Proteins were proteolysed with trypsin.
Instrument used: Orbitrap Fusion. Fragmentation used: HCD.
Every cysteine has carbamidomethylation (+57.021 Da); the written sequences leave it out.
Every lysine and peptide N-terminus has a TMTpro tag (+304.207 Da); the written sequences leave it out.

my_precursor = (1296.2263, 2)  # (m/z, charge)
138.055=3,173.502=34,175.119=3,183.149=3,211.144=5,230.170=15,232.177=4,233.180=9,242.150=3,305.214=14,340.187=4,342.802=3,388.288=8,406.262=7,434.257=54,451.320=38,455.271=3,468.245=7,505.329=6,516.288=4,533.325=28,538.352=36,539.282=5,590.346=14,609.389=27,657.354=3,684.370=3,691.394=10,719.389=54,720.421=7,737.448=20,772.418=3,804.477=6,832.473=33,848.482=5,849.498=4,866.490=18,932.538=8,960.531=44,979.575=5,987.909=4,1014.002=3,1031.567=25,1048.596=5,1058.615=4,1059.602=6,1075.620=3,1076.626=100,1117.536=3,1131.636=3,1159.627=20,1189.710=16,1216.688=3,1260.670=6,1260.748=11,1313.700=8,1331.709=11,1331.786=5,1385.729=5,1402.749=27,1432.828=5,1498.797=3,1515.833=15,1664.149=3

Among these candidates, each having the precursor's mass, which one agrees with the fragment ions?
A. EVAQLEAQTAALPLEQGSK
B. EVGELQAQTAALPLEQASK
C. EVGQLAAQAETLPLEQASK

B, i.e. EVGELQAQTAALPLEQASK. Matched b and y fragment ions: 4 for A, 23 for B and 13 for C.

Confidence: 99%
Peak identities:
  183.149 int LP-CO
  211.144 int LP
  242.150 int LQ
  305.214 cleaved tag
  340.187 int PLE
  406.262 a1
  434.257 b1
  451.320 y1
  468.245 int PLEQ
  505.329 a2
  533.325 b2
  538.352 y2
  539.282 int PLEQA
  590.346 b3
  609.389 y3
  691.394 a4
  719.389 b4
  720.421 y4-NH3
  737.448 y4
  804.477 a5
  832.473 b5
  848.482 y5-H2O
  866.490 y5
  932.538 a6
  960.531 b6
  979.575 y6
  1031.567 b7
  1058.615 y7-H2O
  1059.602 y7-NH3
  1076.626 y7
  1131.636 a8
  1159.627 b8
  1189.710 y8
  1260.670 b9
  1260.748 y9
  1313.700 b10-H2O
  1331.709 b10
  1331.786 y10
  1385.729 b11-NH3
  1402.749 b11
  1432.828 y11
  1498.797 b12-NH3
  1515.833 b12